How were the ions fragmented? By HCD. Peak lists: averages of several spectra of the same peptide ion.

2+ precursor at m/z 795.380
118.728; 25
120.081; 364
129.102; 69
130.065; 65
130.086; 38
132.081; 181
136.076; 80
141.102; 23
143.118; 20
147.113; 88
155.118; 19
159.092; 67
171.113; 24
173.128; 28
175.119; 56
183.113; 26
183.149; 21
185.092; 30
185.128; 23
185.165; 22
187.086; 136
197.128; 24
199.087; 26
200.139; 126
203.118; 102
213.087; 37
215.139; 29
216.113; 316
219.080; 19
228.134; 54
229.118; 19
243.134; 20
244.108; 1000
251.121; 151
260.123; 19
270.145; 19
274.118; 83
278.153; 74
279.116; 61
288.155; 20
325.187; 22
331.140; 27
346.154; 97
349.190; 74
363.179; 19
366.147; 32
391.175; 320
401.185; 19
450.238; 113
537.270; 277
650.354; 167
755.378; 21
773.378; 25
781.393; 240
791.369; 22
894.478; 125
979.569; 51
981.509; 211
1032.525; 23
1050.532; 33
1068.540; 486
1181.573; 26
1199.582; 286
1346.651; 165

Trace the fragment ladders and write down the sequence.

The 2+ precursor ion, m/z 795.380, has neutral mass 1588.745 Da.

y series, reading in from the C-terminus, initial value water plus a proton (19.018):
y1 147.113: +128.095 = K
y2 278.153: +131.040 = M
y3 349.190: +71.037 = A
y4 450.238: +101.048 = T
y5 537.270: +87.032 = S
y6 650.354: +113.084 = L/I
y7 781.393: +131.039 = M
y8 894.478: +113.085 = L/I
y9 981.509: +87.031 = S
y10 1068.540: +87.031 = S
y11 1199.582: +131.042 = M
y12 1346.651: +147.069 = F
Subtracting the last y ion from MH+: 243.10 = possibly D + Q, or E + N, or G + W (order not shown)

The b ladder begins at 1.007 (a proton) and is read from the N-terminus:
b2 244.108: +243.101 = possibly D + Q, or E + N, or G + W (order not shown)
b3 391.175: +147.067 = F

That gives (243.101 Da)FMSSLMLSTAMK; these steps do not settle the rest. Read L as L or I.

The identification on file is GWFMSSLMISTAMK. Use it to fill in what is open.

GW accounts for the 243.101 gap (calc. 243.101).
Peptide mass: 1588.745 Da (calculated).

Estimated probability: 99%
Ion assignments: immonium F (120.081), y1-H2O (129.102), y1-NH3 (130.086), y1 (147.113), immonium W (159.092), a2 (216.113), internal-MS (219.080), b2 (244.108), internal-FM-CO (251.121), internal-STA (260.123), internal-SSL-H2O (270.145), y2 (278.153), internal-FM (279.116), internal-SSL (288.155), y3 (349.190), a3 (363.179), internal-FMS (366.147), b3 (391.175), y4 (450.238), y5 (537.270), y6 (650.354), y7 (781.393), y8 (894.478), y9 (981.509), y10-H2O (1050.532), y10 (1068.540), y11-H2O (1181.573), y11 (1199.582), y12 (1346.651)